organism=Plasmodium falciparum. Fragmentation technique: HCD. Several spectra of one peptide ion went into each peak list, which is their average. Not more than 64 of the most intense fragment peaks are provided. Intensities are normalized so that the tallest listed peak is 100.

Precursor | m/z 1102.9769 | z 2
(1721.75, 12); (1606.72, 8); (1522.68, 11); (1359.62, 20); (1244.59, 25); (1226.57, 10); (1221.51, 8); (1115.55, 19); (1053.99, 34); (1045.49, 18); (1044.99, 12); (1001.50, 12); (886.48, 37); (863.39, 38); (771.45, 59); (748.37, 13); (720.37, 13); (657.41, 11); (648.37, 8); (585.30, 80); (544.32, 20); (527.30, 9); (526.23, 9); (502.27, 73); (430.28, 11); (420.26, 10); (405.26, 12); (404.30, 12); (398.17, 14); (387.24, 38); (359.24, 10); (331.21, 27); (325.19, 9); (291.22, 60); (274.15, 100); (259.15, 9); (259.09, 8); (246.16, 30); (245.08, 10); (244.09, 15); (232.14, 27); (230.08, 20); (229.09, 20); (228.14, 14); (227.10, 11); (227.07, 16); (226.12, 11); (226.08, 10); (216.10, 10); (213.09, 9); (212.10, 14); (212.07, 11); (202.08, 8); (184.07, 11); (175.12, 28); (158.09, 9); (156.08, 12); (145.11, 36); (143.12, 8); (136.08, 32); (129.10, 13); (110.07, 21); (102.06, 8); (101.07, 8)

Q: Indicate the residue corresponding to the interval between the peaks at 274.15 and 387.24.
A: The interval measures 113.09 and matches leucine or isoleucine (L/I), residue mass 113.08.

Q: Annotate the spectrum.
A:
- 175.12: y1
- 232.14: y2
- 331.21: y3
- 430.28: y4
- 544.32: y5
- 657.41: y6
- 771.45: y7
- 886.48: y8
- 1001.50: y9
- 1115.55: y10
- 1244.59: y11
- 1359.62: y12
- 1522.68: y13
- 274.15: b1
- 387.24: b2
- 502.27: b3
- 158.09: y1-NH3
- 527.30: y5-NH3
- 1226.57: y11-H2O
- 585.30: b4-H3PO4
- 748.37: b5-H3PO4
- 863.39: b6-H3PO4
- 1221.51: b9-H3PO4
- 246.16: a1
- 359.24: a2
- 1053.99: p-H3PO4++
- 202.08: internal ND-CO
- 216.10: internal EN-CO
- 226.08: internal EN-H2O
- 227.07: internal DE-H2O
- 228.14: internal NI
- 230.08: internal ND
- 244.09: internal EN
- 245.08: internal DE
- 102.06: E immonium
- 136.08: Y immonium
- 145.11: intact tag

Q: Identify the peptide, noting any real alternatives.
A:
1. (+144.10)-EIDT(+79.97)YDENDDNINVVGR (0.99)

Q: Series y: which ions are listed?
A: y1, y2, y3, y4, y5, y6, y7, y8, y9, y10, y11, y12 and y13.

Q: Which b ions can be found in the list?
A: b1, b2 and b3.

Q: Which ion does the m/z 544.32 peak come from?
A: m/z 544.32, ion y5, the last 5 residues (NVVGR), charge 1+.